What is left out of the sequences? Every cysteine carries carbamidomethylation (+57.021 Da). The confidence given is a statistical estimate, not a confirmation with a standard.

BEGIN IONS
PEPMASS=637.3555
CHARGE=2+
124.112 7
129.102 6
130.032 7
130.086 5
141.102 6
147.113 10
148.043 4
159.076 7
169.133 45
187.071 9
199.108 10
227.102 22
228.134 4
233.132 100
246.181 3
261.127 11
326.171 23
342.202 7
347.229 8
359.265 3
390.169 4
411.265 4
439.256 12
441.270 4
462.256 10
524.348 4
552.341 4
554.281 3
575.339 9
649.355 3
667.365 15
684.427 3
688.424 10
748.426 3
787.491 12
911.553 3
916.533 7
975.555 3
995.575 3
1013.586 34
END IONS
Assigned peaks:
y1 147.113
y3 347.229
y4 462.256
y5 575.339
y6 688.424
y7 787.491
y8 916.533
y9 1013.586
b2 261.127
y1-H2O 129.102
y1-NH3 130.086
y9-H2O 995.575
a2 233.132
internal PE-CO 199.108
internal PE 227.102
internal PEV 326.171
internal EVL 342.202
internal LPEV 439.256
internal VLLD 441.270
internal PEVLL 552.341
internal PEVLLD 667.365
Proposed peptides:
1) M[Oxidation]LPEVLLDLSK (99%)
Modifications: oxidation on M1
Chemical formula: C57H100N12O18S
Monoisotopic mass: 1272.6999 Da
Mass error: -2.7 ppm
Matched intensity: 72%
Backbone bonds with an ion: 8 of 10
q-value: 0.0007

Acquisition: Species listed for the study: Spodoptera frugiperda and Trichoplusia ni. Protease for the digest: trypsin. Fragment m/z values are singly charged equivalents where a charge could be assigned, and as recorded otherwise.